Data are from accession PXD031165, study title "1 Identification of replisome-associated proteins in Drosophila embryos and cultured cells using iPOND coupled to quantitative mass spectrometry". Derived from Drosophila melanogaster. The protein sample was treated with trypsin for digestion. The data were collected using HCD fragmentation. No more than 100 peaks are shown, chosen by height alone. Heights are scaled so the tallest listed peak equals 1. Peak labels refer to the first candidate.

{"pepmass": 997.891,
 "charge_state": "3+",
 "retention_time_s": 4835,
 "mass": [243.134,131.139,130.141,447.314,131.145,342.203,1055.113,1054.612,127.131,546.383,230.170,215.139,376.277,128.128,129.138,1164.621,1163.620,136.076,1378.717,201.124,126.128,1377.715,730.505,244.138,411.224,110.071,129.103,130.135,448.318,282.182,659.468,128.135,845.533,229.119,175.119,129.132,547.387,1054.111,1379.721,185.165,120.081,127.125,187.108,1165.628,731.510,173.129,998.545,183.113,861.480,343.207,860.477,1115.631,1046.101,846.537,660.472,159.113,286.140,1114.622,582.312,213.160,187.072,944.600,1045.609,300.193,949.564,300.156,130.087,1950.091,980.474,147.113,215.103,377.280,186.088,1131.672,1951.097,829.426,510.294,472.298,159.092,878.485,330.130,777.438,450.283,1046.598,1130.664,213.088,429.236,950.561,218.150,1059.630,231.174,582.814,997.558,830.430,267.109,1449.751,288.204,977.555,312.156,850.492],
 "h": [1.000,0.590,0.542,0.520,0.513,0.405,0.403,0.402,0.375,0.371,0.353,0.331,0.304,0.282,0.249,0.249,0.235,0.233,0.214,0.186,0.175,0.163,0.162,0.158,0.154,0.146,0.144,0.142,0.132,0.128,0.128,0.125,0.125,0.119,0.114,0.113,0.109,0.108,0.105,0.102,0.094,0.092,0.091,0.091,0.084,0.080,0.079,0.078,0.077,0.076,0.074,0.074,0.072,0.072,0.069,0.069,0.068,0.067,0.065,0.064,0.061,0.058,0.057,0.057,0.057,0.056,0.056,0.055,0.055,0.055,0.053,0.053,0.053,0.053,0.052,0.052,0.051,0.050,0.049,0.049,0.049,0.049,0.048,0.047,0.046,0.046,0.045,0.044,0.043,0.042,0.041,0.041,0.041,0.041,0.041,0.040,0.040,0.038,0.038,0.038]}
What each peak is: y1 +K(+229.16) 376.277 | y2 +A 447.314 | y3 +V 546.383 | y4 +L 659.468 | y5 +A 730.505 | y6 +D 845.533 | y7 +V 944.600 | y8 +D 1059.630 | y9 +A 1130.664 | y19²⁺ 1054.111 | b2 +IE 243.134 | b3 +V 342.203 | a2 215.139 | internal VIS-H2O 282.182 | internal VAD 286.140 | internal DAL 300.156 | internal VIS 300.193 | internal DVD 330.130 | internal EVIS 429.236 | internal PPVR 450.283 | tag ion 230.170 | reporter ion 126.128 | reporter ion 127.125 | reporter ion 127.131 | reporter ion 128.128 | reporter ion 128.135 | reporter ion 129.132 | reporter ion 129.138 | reporter ion 130.135 | reporter ion 130.141 | reporter ion 131.139 | reporter ion 131.145 | tag ion 13C 231.174 | b2 13C 244.138 | b3 13C 343.207 | y1 13C 377.280 | y2 13C 448.318 | y3 13C 547.387 | y4 13C 660.472 | y5 13C 731.510 | y6 13C 846.537 | y9 13C 1131.672
Proposed sequence: IEVISVEDPPVRQAGATVADVDALVAK(+229.16)
Certainty: 0.85
Not ruled out: none of these (prob. 0.15)
Modified residues: a TMT 6/10/11-plex tag on K27
Elemental formula: C129[13C]4H224N33[15N]O43
Intensity explained: 61%
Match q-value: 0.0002
Protein's organism: Drosophila melanogaster
Residues whose order the peaks leave open: I1-E2, I4-D8, P9-V18